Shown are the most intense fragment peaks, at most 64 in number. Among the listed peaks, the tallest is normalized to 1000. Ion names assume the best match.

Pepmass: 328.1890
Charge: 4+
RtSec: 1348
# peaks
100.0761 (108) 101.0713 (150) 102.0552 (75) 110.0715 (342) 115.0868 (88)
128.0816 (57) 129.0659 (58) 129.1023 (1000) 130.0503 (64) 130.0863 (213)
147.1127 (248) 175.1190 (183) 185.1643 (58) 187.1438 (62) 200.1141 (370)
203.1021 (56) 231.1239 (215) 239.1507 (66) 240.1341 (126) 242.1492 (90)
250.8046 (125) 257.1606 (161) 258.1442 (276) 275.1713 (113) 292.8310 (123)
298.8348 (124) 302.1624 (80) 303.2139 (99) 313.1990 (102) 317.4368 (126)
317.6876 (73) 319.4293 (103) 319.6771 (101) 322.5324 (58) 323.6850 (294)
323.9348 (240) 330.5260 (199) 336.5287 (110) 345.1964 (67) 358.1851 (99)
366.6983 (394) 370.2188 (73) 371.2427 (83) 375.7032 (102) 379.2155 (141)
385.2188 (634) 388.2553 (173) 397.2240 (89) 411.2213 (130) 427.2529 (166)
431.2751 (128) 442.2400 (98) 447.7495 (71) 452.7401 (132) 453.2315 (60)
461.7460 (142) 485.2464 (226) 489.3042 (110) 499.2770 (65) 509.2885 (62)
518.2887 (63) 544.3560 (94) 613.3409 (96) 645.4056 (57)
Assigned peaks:
mz,ion
147.1127,y1 +K
275.1713,y2 +Q
388.2553,y3 +L
489.3042,y4 +T
499.2770,y9++
200.1141,b1 +(+43.01)-R
313.1990,b2 +L
370.2188,b3 +G
485.2464,b4 +D
613.3409,b5 +K
375.7032,b6++ +H
250.8046,b6+++
411.2213,b7++ +A
461.7460,b8++ +T
518.2887,b9++ +L
129.1023,y1-H2O
130.0863,y1-NH3
257.1606,y2-H2O
258.1442,y2-NH3
366.6983,b6-H2O++
452.7401,b8-H2O++
453.2315,b8-NH3++
323.6850,precursor-H2O++++
323.9348,precursor-NH3++++
242.1492,int. LQ
101.0713,immonium Q
110.0715,immonium H
Putative IDs:
1) (+43.01)-RLGDKHATLQK [80%]
Precursor neutral mass: 1308.727 Da

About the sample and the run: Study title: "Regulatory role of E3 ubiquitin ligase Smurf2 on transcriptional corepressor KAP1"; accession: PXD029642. Taxonomy: Homo sapiens. Sample conditions: strain: HEK293T; material: cells; genotype: FLAG-KAP1 overexpression. Proteins were digested with trypsin. Fragment spectra were generated by HCD and measured on Q Exactive.